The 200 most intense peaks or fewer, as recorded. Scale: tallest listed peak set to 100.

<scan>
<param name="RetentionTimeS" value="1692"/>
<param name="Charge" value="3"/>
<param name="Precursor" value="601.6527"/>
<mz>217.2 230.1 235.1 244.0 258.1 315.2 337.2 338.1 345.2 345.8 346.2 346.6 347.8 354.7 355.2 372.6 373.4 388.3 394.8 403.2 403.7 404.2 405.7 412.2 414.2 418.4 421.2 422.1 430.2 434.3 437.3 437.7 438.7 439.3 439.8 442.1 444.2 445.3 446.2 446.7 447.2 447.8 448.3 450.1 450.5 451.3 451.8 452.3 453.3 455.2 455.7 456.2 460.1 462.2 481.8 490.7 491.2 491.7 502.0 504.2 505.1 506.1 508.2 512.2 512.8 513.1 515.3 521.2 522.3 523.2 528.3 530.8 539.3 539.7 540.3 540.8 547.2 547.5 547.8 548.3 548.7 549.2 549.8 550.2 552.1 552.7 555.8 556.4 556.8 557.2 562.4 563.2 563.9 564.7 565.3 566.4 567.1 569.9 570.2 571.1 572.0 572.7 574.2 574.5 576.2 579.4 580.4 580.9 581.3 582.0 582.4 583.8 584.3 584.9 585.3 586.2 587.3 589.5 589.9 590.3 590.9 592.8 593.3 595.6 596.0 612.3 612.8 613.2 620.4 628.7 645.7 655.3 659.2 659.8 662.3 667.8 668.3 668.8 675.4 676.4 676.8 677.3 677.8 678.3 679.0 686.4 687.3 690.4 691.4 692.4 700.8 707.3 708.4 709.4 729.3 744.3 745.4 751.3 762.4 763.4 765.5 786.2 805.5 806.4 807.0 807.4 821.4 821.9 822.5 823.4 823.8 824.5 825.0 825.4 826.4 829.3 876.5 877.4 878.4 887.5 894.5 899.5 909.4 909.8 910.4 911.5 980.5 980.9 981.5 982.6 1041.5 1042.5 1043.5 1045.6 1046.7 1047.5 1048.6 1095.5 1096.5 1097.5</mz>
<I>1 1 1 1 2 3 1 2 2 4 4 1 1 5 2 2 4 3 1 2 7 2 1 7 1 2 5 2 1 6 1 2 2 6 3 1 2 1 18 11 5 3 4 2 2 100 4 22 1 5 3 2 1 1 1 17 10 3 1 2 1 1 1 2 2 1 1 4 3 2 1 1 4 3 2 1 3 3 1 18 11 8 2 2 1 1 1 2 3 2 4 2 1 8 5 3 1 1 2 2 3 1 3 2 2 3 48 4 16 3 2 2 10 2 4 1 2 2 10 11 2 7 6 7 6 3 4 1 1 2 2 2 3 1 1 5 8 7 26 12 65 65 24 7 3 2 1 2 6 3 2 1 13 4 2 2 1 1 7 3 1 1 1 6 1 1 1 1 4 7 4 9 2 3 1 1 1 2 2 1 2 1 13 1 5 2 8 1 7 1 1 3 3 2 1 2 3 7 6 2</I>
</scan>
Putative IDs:
#1 [+304.2071]-ELQSM[+15.9949]ADQEK[+304.2071] 99%
Elemental formula: C63[13C]14H129N15[15N]4O27S
Calculated monoisotopic mass: 1801.9377 Da
Matched intensity: 37%
Backbone bonds with an ion: 7 of 9
Taxon: Homo sapiens
Neutral mass: 1801.936 Da
Identified fragments:
b5-H2O++ 446.2
y1 451.3
b6++ 490.7
b7++ 548.3
y2-H2O 562.4
y2 580.4
b3 675.4
b3 iso1 676.4
b9++ 676.8
y3 708.4
y3 iso1 709.4
b4 762.4
b4 iso1 763.4
y4 823.4
b5 909.4
b6 980.5
b7 1095.5

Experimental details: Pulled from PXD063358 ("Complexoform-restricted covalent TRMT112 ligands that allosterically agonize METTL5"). Source organism: Homo sapiens. The proteins were cleaved with trypsin. Spectra were acquired by CID fragmentation. Fragment m/z values are accurate only to about 0.5.